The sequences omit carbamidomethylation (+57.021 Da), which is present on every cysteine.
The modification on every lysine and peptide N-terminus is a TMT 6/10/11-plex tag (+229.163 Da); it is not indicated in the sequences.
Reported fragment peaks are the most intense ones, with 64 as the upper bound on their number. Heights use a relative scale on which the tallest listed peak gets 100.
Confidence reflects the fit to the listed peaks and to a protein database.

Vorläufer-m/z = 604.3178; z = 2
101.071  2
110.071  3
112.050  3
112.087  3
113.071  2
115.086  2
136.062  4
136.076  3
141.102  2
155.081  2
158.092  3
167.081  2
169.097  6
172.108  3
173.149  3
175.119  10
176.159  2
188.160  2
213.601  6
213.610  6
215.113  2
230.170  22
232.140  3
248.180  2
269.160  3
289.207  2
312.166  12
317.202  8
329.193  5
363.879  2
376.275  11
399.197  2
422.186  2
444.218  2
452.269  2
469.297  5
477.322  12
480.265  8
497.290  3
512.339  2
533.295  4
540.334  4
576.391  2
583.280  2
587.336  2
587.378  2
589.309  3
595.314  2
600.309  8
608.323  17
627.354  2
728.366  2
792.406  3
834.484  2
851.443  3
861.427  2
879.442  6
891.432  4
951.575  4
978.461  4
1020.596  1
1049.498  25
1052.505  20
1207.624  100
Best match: SYQPSSPGR
Probability: 99%
Modifications: only the fixed ones; Elemental formula: C49[13C]4H83N14[15N]O17; Matched intensity: 59%; Bond coverage: 7 of 8; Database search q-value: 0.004; Source protein: Tripartite motif-containing protein 29 (TRIM29, Q14134); Residues: 484-492; Protein's organism: Homo sapiens; Neutral mass: 1206.621 Da
Peak annotations: Imm-Q 101.071; Imm-R-NH3 112.087; Imm-Y 136.076; y1-NH3 158.092; y1 175.119; y2-NH3 215.113; intact tag 230.170; y2 232.140; a1 289.207; y3-NH3 312.166; b1 317.202; y3 329.193; y4-NH3 399.197; a2 452.269; b2 480.265; y6-NH3 583.280; prec-H2O(2+) 595.314; y6 600.309; b3 608.323; y7 728.366; b5 792.406; a6 851.443; b6-H2O 861.427; b6 879.442; y8 891.432; prec 1207.624

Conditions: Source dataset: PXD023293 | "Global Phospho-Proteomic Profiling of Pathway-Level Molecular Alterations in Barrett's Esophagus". In terms of species, the sample is from Homo sapiens. Experimental condition: material: esophageal biopsy; multiplexed: Barrett's esophagus, paired adjacent normal and non-Barrett's control biopsies. The enzyme used for digestion was trypsin. Acquired on Q Exactive HF-X. The peak lists were processed by MaxQuant, which moves fragments of known charge to their 1+ m/z.